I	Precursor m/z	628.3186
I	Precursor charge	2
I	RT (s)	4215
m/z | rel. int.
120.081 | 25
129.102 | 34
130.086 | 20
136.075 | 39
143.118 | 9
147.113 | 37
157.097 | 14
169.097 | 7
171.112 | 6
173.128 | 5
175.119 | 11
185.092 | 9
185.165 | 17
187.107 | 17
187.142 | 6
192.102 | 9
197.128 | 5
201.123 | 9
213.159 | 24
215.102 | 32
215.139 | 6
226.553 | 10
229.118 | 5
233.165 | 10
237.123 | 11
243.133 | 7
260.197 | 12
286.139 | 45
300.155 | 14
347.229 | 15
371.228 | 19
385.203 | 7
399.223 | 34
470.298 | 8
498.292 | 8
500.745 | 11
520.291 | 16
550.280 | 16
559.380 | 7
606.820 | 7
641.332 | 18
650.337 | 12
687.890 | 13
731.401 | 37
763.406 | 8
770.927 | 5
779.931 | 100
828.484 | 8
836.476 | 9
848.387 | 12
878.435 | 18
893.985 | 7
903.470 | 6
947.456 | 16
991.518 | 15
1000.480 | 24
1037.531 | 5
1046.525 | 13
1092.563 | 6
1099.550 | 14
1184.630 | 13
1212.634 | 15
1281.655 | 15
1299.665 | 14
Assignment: YTIDNDFVLR (prob. 90%)
Modified residues: none
Chemical formula: C57H86N14O18
Error: -1.4 ppm
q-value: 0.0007
From protein: Segregation and condensation protein A (Ferpe_1502, H9UDH8)
Protein's organism: Fervidobacterium pennivorans
Peak labels: y1 = 175.119 | y6 = 763.406 | y7 = 878.435 | y8 = 991.518 | y9 = 1092.563 | a2 = 237.123 | imm F = 120.081 | imm Y = 136.075

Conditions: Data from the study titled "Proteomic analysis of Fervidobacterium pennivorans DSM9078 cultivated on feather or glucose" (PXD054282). Material from Fervidobacterium pennivorans DSM 9078 was analysed. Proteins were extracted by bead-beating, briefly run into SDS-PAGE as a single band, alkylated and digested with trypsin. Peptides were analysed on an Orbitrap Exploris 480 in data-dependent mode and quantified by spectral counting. Sample details: strain: DSM 9078; genome: CP003260. Protease used: trypsin. Analysis was carried out on Orbitrap Exploris 480.